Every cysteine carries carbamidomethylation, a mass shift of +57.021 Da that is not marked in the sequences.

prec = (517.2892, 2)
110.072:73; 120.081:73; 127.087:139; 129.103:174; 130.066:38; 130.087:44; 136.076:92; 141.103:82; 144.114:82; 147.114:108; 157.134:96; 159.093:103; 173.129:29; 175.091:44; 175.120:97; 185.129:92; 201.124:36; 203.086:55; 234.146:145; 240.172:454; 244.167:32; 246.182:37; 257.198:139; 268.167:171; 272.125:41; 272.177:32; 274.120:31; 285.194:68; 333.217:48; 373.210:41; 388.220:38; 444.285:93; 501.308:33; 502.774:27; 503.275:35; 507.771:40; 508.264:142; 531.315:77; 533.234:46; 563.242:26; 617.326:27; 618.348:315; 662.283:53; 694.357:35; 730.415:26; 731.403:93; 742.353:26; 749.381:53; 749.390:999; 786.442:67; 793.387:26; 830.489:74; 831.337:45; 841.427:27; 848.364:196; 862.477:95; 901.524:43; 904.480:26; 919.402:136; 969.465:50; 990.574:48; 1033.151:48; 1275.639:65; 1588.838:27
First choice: TKICSLPSK
How sure: 0.90
Precursor error: +0.1 ppm; Intensity explained: 11%; Cleavages seen: 4 of 8; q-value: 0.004; Organism: Homo sapiens; Order not shown by the fragments: T1-C4, L6-P7
Matched peaks: 129.103 y1-H2O; 234.146 y2; 147.114 y1; 444.285 y4; 531.315 y5; 130.087 y1-NH3

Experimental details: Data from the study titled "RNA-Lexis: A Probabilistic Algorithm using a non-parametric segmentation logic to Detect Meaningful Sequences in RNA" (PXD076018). Organism of origin: Homo sapiens. The sample was digested using trypsin. The experiment used Orbitrap Exploris 480 as its mass spectrometer. Where isotope peaks gave a fragment's charge, it was converted to its singly charged m/z.